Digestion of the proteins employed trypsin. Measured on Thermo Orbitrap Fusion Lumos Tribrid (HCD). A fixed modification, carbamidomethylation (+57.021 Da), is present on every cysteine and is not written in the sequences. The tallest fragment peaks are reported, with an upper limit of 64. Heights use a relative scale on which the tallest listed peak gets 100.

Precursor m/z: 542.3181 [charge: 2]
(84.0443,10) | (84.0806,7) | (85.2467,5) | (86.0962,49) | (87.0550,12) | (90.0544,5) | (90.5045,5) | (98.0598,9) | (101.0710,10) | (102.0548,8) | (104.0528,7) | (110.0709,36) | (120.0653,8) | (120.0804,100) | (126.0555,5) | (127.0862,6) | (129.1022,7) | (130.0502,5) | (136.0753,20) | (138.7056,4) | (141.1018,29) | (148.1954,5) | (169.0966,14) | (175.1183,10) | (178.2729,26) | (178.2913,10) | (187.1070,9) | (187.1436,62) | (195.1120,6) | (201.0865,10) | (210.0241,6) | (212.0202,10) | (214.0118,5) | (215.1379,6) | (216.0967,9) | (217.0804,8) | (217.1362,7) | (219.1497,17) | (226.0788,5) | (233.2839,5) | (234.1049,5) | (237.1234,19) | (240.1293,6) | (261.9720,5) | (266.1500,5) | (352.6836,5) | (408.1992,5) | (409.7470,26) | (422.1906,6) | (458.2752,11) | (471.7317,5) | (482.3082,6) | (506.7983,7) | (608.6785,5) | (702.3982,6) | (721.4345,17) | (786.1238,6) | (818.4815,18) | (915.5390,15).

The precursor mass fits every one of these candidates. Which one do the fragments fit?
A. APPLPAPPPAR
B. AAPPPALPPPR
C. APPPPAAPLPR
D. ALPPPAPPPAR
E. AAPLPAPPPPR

C, namely APPPPAAPLPR.

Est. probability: 99%
Annotation: 86.0962 imm(L/I) | 141.1018 a2 | 409.7470 y8 2+ | 818.4815 y8 | 721.4345 y7 | 915.5390 y9 | 169.0966 b2 | 458.2752 y9 2+ | 175.1183 y1 | 506.7983 y10 2+ | 482.3082 y4 | 266.1500 b3